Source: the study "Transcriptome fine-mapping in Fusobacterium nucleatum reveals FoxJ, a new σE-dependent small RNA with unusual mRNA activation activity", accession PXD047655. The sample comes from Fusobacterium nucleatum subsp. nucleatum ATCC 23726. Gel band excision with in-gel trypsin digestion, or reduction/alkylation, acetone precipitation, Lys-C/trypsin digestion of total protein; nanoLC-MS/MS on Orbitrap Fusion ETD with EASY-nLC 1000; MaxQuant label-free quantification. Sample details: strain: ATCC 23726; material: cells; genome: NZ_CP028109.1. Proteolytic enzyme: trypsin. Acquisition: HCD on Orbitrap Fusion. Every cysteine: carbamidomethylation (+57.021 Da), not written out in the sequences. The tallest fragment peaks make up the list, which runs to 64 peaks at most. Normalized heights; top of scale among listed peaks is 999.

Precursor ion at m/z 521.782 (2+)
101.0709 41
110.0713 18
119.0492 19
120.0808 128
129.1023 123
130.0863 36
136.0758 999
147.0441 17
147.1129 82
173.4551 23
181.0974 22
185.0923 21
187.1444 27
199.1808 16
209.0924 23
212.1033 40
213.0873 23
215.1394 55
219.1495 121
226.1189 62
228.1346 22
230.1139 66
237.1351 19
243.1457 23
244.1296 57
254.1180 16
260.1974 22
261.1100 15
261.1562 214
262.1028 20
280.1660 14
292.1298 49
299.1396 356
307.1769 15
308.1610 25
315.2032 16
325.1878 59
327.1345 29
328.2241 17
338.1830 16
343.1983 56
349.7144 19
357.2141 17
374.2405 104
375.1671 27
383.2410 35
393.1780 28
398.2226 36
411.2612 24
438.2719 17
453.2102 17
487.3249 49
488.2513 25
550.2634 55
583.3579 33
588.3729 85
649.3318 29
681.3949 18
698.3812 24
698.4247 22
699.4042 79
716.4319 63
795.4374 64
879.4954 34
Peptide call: YYQTLINK
Match probability: 99%
Molecular formula: C49H75N11O14
Calculated monoisotopic mass: 1041.5495 Da
Intensity explained: 73%
Bond coverage: 7 of 7
Taxon: Fusobacterium nucleatum
Precursor neutral mass: 1041.549 Da
Order not shown by the fragments: none
Ion assignments: {"101.07": "imm Q", "129.10": "y_1-H2O", "130.09": "y_1-NH3", "136.08": "imm Y", "147.11": "y_1", "187.14": "int(TL-CO)", "212.10": "int(QT-H2O)", "215.14": "int(TL)", "228.13": "int(IN)", "230.11": "int(QT)", "243.15": "y_2-H2O", "244.13": "y_2-NH3", "261.16": "y_2", "292.13": "int(YQ)", "299.14": "a_2", "325.19": "int(QTL-H2O)", "327.13": "b_2", "328.22": "int(TLI)", "343.20": "int(QTL)", "349.71": "y_6-H2O^2", "357.21": "y_3-NH3", "374.24": "y_3", "375.17": "int(YQT-H2O)", "393.18": "int(YQT)", "487.32": "y_4", "588.37": "y_5", "698.42": "y_6-H2O", "699.40": "y_6-NH3", "716.43": "y_6", "879.50": "y_7"}